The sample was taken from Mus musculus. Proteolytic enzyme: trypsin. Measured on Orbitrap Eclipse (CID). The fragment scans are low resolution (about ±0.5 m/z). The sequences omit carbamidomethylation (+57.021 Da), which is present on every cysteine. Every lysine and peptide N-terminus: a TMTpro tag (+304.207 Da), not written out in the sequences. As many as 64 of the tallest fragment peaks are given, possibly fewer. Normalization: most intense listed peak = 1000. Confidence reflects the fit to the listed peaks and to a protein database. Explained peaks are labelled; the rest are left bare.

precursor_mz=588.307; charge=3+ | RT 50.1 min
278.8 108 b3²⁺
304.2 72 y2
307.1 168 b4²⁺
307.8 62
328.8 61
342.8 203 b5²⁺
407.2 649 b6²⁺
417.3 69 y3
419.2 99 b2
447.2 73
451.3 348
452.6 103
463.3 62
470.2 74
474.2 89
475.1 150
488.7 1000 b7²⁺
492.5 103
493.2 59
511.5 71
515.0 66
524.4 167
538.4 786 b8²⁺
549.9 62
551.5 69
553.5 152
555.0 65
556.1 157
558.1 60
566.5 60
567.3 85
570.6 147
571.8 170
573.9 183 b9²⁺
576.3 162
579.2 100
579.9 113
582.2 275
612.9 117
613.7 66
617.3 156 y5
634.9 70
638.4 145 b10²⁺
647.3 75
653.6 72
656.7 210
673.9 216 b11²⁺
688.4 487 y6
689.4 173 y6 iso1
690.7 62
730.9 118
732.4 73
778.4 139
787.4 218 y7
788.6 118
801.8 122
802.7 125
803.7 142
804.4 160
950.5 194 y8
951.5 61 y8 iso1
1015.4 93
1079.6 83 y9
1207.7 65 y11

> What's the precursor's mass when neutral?
By the relation M = (m/z − 1.00728) × 3, M is 1761.899 Da.

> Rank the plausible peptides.
GGHGAEYVAEALER 0.99

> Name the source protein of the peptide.
Alpha-globin (Hbat1, A8DUV1), residues 19 to 32.

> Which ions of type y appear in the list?
y2, y3, y5, y6, y7, y8, y9 and y11.

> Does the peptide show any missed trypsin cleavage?
Count: 0.

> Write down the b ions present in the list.
b2, b3, b4, b5, b6, b7, b8, b9, b10 and b11.